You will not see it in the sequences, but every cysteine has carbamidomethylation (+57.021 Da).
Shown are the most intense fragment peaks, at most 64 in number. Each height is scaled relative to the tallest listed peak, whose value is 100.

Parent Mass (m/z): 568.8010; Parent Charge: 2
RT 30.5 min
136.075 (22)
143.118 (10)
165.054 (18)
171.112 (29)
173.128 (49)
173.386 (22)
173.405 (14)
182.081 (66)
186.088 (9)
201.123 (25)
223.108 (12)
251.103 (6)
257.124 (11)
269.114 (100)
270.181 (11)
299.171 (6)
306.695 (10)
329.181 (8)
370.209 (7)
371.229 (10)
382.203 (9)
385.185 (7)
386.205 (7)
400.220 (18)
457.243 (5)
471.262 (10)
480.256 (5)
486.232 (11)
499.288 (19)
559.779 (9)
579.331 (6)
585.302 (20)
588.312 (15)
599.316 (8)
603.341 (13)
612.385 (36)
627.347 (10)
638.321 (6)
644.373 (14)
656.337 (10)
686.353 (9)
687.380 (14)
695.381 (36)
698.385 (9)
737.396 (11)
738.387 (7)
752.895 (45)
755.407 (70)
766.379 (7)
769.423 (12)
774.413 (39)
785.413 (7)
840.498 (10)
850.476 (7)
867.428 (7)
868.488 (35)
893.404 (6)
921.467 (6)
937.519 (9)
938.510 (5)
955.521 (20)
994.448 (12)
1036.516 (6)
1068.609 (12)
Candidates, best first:
1) VAVTGAAGQISY (prob. 0.99)
Modified residues: none; Chemical formula: C50H81N13O17; Theoretical neutral mass: 1135.5873 Da; Mass error: +0.1 ppm; Explained intensity: 56%; Bond coverage: 8 of 11; Protein match: Malate dehydrogenase (mdh, A0A0D8FV66); Taxon: Ferrimicrobium acidiphilum; Measured neutral mass: 1135.587 Da
Fragment matches:
  182.08 y(1) +Y
  269.11 y(2) +S
  382.20 y(3) +I
  638.32 y(6) +AGQ
  766.38 y(8) +GA
  867.43 y(9) +T
  171.11 b(2) +VA
  270.18 b(3) +V
  371.23 b(4) +T
  499.29 b(6) +GA
  627.35 b(8) +AG
  755.41 b(9) +Q
  868.49 b(10) +I
  955.52 b(11) +S
  251.10 y(2)-H2O
  737.40 b(9)-H2O
  738.39 b(9)-NH3
  850.48 b(10)-H2O
  937.52 b(11)-H2O
  938.51 b(11)-NH3
  143.12 a(2)
  840.50 a(10)
  173.13 int(VT-CO)
  186.09 int(GQ)
  201.12 int(VT)
  257.12 int(AGQ)
  299.17 int(GQI)
  329.18 int(QIS)
  370.21 int(AGQI)
  386.21 int(GQIS)
  136.08 imm(Y)

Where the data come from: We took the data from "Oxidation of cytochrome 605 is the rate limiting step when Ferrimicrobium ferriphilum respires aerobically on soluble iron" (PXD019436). Species of origin: Ferrimicrobium acidiphilum DSM 19497. The sample: run type: fraction series; strain: DSM 19497; material: cells; fraction: basic reverse phase fraction 07. Proteins were digested with trypsin. The measurements used Orbitrap Fusion as the mass spectrometer and HCD for fragmentation.